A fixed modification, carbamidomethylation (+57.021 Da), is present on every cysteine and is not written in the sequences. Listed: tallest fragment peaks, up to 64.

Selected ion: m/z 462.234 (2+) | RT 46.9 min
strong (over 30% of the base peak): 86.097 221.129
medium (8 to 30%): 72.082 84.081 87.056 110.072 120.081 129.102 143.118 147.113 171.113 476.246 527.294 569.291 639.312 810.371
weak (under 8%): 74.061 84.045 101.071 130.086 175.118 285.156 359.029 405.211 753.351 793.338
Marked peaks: [(175.118, "y1 +R"), (405.211, "y3 +TE"), (476.246, "y4 +A"), (639.312, "y5 +Y"), (753.351, "y6 +N"), (810.371, "y7 +G"), (171.113, "b2 +LG"), (285.156, "b3 +N"), (793.338, "y7-NH3"), (143.118, "a2"), (74.061, "immonium T"), (84.045, "immonium E-H2O"), (86.097, "immonium L/I"), (87.056, "immonium N")]
Proposed sequence: LGNYATER
Probability correct: 99%
PTMs: none
Molecular formula: C39H62N12O14
Calculated monoisotopic mass: 922.4508 Da
Matched intensity: 57%
Cleavages seen: 6 of 7
Order taken from the database: T6-E7

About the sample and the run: Organism: Pseudomonas putida KT2440. Sample details: strain: PaW85 (KT2440 isogenic); material: whole cells; genotype: truA deletion; medium: M9 glucose + casamino acids; time: mid-log phase. The sample was digested using trypsin. MS instrument: LTQ Orbitrap XL.